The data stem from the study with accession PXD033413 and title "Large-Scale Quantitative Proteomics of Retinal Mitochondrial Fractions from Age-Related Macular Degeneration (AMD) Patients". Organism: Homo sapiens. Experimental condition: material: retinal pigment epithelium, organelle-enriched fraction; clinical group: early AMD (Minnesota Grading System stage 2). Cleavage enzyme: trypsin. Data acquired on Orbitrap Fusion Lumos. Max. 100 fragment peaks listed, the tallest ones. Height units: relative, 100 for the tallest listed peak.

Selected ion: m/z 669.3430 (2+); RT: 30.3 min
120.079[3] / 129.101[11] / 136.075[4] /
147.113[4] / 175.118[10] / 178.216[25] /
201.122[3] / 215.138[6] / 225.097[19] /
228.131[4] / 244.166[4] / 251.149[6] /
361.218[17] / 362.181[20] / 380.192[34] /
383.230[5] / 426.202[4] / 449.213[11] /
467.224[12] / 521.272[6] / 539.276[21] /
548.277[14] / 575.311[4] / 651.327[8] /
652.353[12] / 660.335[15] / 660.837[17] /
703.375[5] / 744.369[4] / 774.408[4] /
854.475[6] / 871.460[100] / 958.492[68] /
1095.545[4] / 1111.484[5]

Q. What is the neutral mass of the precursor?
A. Evaluating 2 × (m/z − 1.00728) gives 1336.671 Da.

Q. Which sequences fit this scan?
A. ELHSPAQVDVSR
P(correct): 99%

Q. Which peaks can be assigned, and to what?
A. 175.118 y1, 361.218 y3, 575.311 y5, 703.375 y6, 774.408 y7, 871.460 y8, 958.492 y9, 1095.545 y10, 548.277 y10²⁺, 380.192 b3, 467.224 b4, 539.276 y10-H2O²⁺, 362.181 b3-H2O, 449.213 b4-H2O, 215.138 a2, 660.335 prec-H2O²⁺, 225.097 internal HS, 251.149 internal LH, 660.837 prec-H2O²⁺ M+1

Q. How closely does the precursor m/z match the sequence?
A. The calculated m/z is 669.3440, so the error is -1.6 ppm.

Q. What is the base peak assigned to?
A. m/z 871.460 is identified as y8, representing the last 8 residues (PAQVDVSR), charge 1+.

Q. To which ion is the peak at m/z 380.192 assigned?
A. The peak at m/z 380.192 belongs to b3, i.e. the first 3 residues (ELH), charge 1+.